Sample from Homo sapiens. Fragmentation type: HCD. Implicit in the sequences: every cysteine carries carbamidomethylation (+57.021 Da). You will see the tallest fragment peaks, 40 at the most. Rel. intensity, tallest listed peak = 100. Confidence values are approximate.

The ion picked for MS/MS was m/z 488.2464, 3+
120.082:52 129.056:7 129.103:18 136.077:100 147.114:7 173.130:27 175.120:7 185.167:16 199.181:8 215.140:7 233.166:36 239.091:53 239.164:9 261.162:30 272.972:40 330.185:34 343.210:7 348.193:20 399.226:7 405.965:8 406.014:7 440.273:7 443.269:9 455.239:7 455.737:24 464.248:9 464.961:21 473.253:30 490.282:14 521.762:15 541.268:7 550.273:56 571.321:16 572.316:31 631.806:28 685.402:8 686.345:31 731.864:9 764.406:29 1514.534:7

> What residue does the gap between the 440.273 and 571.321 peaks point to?
A difference of 131.048 is observed; it matches methionine (M), residue mass 131.040.

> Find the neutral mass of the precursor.
(m/z − 1.00728) × 3 = 1461.717 Da.

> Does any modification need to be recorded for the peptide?
No.

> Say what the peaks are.
136.077 = immonium Y; 550.273 = y9++; 686.345 = y5+; 631.806 = y10++; 173.130 = a2+; 455.737 = y7-NH3++; 129.103 = y1-H2O+; 571.321 = y4+; 521.762 = y8++; 464.248 = y7++; 731.864 = p++; 147.114 = y1+; 440.273 = y3+; 541.268 = y9-H2O++; 455.239 = y7-H2O++

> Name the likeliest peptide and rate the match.
SLYGDQIDMHRK [very strong]